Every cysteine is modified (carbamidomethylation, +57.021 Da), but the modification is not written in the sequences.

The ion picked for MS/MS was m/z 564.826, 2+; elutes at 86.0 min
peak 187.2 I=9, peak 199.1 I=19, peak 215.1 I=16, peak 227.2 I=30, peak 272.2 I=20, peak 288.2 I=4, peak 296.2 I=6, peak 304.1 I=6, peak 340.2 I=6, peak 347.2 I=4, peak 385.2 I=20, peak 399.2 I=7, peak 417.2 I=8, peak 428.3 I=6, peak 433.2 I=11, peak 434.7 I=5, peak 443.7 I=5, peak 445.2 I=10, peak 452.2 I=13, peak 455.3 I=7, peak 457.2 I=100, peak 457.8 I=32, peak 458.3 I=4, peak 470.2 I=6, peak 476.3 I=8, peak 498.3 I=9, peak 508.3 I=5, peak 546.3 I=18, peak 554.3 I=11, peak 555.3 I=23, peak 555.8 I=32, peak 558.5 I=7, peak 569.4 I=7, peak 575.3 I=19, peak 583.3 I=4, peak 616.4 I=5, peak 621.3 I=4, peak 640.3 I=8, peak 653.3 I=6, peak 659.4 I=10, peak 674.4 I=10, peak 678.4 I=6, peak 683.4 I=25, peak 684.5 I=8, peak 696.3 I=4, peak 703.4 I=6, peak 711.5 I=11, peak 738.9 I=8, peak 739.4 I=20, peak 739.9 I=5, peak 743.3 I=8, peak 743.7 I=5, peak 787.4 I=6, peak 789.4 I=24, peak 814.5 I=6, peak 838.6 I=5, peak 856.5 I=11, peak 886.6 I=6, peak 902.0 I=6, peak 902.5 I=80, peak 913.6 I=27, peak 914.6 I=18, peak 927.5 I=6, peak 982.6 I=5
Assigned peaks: 347.2 [y3 +AEK], 476.3 [y4 +E], 575.3 [y5 +V], 288.2 [y5²⁺], 674.4 [y6 +V], 789.4 [y7 +D], 902.5 [y8 +L], 508.3 [y9²⁺ +L], 227.2 [b2 +LL], 340.2 [b3 +L], 455.3 [b4 +D], 554.3 [b5 +V], 653.3 [b6 +V], 982.6 [b9 +EAE], 199.1 [a2], 555.8 [p-H2O²⁺]
Peptide candidates:
1) LLLDVVEAEK	confident
Modifications: none | Formula: C51H89N11O17 | Matched intensity: 32% | Bond coverage: 8 of 9 | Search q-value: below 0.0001 | Species: Prymnesium parvum | Neutral mass: 1127.637 Da

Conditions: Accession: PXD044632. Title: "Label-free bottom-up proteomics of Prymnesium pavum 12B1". Sample species: Prymnesium parvum. Experimental condition: strain: 12B1; material: lyophilized cell pellet; extract: tryptic peptides (urea/SDS lysate). The peptides result from digestion with trypsin. Spectra were acquired by CID fragmentation; the instrument was Orbitrap Fusion. Fragments were measured at unit resolution, so match them within 0.5 m/z.